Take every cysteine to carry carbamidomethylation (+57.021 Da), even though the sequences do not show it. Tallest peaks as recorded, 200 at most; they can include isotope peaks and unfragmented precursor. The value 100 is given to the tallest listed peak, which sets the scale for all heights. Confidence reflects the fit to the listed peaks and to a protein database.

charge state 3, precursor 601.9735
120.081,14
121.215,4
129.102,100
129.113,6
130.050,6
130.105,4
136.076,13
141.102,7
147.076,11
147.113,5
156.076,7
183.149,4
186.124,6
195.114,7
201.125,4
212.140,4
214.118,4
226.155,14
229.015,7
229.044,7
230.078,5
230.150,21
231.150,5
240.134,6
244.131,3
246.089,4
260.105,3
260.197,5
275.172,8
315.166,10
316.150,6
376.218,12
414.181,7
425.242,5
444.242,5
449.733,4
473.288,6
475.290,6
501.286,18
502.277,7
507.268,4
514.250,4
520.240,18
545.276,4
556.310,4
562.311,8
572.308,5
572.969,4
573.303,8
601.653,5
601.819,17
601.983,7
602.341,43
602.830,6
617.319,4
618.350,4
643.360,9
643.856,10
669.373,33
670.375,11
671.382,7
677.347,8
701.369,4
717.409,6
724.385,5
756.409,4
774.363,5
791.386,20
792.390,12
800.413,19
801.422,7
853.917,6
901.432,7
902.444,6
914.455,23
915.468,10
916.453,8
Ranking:
1) KLCVPAMNVNDSVTKQ (confidence 0.99)
Mods: only the fixed ones
Precursor error: -1.8 ppm
Matched intensity: 31%
Order not fixed by the main ion series: K1-V4, P5-A6
Peak labels:
147.076,y1
275.172,y2
376.218,y3
475.290,y4
562.311,y5
677.347,y6
791.386,y7
501.286,b4
669.373,b6
800.413,b7
914.455,b8
507.268,b9²⁺
130.050,y1-NH3
774.363,y7-NH3
473.288,a4
414.181,int. PAMN
670.375,b6 M+1
671.382,b6 M+2
792.390,y7 M+1
801.422,b7 M+1

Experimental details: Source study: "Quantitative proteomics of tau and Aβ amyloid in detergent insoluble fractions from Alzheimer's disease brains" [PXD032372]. Organism: Homo sapiens. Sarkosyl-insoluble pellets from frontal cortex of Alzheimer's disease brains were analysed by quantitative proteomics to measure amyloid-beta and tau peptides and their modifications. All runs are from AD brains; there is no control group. Sample conditions: material: frontal cortex; clinical group: Alzheimer's disease. Cleavage enzyme: Lys-N. Spectra were acquired by HCD fragmentation; the instrument was Orbitrap Eclipse.